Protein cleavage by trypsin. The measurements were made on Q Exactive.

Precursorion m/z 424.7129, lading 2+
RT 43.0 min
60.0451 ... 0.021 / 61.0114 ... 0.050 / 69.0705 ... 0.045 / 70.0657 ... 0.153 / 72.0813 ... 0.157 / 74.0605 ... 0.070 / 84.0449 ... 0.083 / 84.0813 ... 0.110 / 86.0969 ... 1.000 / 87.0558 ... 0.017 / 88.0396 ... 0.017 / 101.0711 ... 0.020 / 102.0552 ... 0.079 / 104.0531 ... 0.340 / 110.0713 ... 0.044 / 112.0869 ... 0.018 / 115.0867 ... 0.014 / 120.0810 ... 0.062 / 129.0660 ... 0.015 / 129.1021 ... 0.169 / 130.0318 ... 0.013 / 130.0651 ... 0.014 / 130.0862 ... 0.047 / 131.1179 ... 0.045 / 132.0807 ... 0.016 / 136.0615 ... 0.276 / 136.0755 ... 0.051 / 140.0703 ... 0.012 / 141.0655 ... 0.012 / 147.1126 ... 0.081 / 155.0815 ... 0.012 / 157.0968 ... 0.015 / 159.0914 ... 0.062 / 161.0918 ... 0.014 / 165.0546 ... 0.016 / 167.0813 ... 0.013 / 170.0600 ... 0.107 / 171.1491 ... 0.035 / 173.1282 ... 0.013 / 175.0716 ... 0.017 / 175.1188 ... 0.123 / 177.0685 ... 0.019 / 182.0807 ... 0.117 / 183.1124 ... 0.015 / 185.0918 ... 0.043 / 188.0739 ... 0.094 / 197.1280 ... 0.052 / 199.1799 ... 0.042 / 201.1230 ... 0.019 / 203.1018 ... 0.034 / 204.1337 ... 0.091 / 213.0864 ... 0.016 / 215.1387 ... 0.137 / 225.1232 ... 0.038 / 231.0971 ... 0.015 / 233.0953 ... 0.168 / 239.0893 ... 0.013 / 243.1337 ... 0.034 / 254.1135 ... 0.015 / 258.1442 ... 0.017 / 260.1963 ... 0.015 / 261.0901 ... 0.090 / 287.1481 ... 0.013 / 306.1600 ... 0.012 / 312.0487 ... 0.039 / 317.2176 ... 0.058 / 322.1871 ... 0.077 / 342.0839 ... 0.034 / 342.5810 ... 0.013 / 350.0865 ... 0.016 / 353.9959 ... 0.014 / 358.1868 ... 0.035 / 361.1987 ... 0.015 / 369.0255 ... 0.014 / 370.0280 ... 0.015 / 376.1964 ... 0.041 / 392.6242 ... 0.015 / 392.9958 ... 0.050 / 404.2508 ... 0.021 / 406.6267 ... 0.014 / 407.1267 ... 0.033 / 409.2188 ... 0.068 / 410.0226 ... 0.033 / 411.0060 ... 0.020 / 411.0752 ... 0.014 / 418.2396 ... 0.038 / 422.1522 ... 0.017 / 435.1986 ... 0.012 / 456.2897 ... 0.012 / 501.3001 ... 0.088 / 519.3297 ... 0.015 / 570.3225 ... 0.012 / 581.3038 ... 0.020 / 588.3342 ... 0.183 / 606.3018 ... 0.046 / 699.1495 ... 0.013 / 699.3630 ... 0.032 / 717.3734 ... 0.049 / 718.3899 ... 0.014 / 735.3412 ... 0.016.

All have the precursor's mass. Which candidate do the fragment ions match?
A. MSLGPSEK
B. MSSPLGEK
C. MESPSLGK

Chosen: C (MESPSLGK). Number of matched b and y ions: 2 for A, 2 for B and 8 for C.

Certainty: secure, 99%
Peak annotations: {"60.0451": "immonium S", "70.0657": "immonium P", "84.0449": "immonium E-18", "84.0813": "immonium K-17", "86.0969": "immonium L/I", "102.0552": "immonium E", "104.0531": "immonium M", "129.1021": "y(1)-18", "130.0862": "y(1)-17", "147.1126": "y(1)", "157.0968": "int. SP-28", "167.0813": "int. SP-18", "173.1282": "int. SL-28", "183.1124": "int. SL-18", "185.0918": "int. SP", "201.1230": "int. SL", "204.1337": "y(2)", "233.0953": "a(2)", "258.1442": "int. SLG", "261.0901": "b(2)", "317.2176": "y(3)", "404.2508": "y(4)", "501.3001": "y(5)", "570.3225": "y(6)-18", "588.3342": "y(6)", "699.3630": "y(7)-18", "717.3734": "y(7)"}